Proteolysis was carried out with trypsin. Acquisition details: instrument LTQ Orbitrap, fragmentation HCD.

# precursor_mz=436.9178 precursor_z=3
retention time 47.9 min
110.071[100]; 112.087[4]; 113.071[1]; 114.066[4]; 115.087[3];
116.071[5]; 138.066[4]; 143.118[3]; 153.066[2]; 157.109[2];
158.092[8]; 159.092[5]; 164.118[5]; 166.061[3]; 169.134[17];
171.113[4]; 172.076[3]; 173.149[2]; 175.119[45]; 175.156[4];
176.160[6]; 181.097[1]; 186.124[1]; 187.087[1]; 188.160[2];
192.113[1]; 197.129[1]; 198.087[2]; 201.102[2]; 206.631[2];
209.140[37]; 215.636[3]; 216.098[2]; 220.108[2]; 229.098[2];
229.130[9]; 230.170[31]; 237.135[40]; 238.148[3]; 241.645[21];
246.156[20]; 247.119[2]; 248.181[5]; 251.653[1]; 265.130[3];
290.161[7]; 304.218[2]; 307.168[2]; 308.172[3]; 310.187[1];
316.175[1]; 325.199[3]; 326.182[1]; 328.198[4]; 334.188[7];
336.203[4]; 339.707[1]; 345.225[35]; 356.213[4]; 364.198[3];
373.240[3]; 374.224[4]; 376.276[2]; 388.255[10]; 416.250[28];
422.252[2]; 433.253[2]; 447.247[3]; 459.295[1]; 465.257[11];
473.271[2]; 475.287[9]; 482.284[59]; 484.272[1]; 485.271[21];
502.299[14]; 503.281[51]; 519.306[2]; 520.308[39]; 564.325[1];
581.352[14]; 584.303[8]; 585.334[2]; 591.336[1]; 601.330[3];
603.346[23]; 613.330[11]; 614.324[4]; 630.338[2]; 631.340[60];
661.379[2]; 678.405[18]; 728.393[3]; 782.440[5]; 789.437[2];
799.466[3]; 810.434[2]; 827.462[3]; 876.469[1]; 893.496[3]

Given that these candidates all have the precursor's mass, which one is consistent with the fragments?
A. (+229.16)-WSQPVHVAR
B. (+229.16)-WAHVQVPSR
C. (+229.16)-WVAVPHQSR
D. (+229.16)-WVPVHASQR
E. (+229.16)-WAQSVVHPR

(+229.16)-WSQPVHVAR (A). How many b and y ions does each candidate match? 15 for A, 4 for B, 4 for C, 4 for D and 4 for E.

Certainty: 99%
What each peak is: imm. H (110.071); imm. R-NH3 (112.087); internal VA-CO (143.118); y1-H2O+ (157.109); y1-NH3+ (158.092); imm. W (159.092); internal PV-CO (169.134); internal VA (171.113); y1+ (175.119); internal PV (197.129); internal SQ-H2O (198.087); internal VH-CO (209.140); internal SQ (216.098); y2-NH3+ (229.130); tag ion (230.170); internal VH (237.135); y4++ (241.645); y2+ (246.156); internal HVA (308.172); y3-NH3+ (328.198); internal PVH (334.188); internal VHV (336.203); y6++ (339.707); y3+ (345.225); a1+ (388.255); b1+ (416.250); internal PVHV (433.253); y8++ (447.247); y4-NH3+ (465.257); a2+ (475.287); y4+ (482.284); b2-H2O+ (485.271); b2+ (503.281); y5-NH3+ (564.325); y5+ (581.352); a3+ (603.346); b3-H2O+ (613.330); b3+ (631.340); y6-NH3+ (661.379); y6+ (678.405); b4+ (728.393); y7-NH3+ (789.437); a5+ (799.466); b5-NH3+ (810.434); b5+ (827.462); y8-NH3+ (876.469); y8+ (893.496)